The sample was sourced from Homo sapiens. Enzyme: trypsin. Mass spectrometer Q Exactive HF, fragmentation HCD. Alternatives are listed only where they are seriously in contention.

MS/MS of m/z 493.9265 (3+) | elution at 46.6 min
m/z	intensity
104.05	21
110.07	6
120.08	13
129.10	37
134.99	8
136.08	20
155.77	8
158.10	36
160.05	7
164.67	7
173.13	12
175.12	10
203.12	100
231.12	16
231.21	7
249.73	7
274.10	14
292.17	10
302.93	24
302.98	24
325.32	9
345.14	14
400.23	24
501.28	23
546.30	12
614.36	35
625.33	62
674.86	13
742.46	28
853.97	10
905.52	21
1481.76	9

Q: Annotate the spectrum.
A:
| m/z | ion |
|---|---|
| 203.12 | a2 |
| 625.33 | y12++ |
| 614.36 | y6 |
| 742.46 | y7 |
| 400.23 | y4 |
| 501.28 | y5 |
| 104.05 | immonium M |
| 905.52 | y8 |
| 136.08 | immonium Y |
| 231.12 | b2 |
| 345.14 | SADA internal |
| 274.10 | SAD internal |
| 674.86 | y13++ |
| 546.30 | y10++ |
| 175.12 | y1 |
| 292.17 | YK internal |

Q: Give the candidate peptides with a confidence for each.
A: MVSADAYKITPGAR
Certainty: 0.99

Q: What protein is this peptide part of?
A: 2',3'-cyclic-nucleotide 3'-phosphodiesterase (CNP, P09543), residues 80 to 93.

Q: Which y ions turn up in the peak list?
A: y1, y4, y5, y6, y7, y8, y10, y12 and y13.

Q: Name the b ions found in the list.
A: b2.